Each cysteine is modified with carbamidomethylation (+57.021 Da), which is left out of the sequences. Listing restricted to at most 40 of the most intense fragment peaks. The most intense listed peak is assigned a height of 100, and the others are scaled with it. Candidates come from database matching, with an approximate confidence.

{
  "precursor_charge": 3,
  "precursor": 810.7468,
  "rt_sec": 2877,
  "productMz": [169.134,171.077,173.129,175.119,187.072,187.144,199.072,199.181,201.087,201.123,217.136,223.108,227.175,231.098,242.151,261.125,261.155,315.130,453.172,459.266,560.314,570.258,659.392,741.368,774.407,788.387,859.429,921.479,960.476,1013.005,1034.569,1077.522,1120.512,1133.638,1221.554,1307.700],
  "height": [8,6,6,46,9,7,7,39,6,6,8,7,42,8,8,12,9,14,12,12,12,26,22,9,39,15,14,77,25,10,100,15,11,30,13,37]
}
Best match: IIISPEENVTLTCTAENQLER
Assignment confidence: 90%
Mods: only the fixed ones | Molecular formula: C102H172N28O38S | Calculated monoisotopic mass: 2429.2108 Da | Share of listed intensity explained: 30% | Source protein: CD166 antigen (Alcam, Q61490) | Position in protein: 473-493 | Organism: Mus musculus
Ion assignments: 175.119 -> y1, 788.387 -> y6, 859.429 -> y7, 960.476 -> y8, 1120.512 -> y9, 1221.554 -> y10, 227.175 -> b2, 199.181 -> a2, 315.130 -> int(AEN)

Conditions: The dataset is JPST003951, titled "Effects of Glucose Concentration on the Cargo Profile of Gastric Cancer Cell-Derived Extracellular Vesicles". The sample was prepared from Mus musculus. Experimental condition: strain: GAN-KP gastric cancer cells; material: extracellular vesicles from conditioned medium. enzyme=trypsin. The peptides were measured on Q Exactive.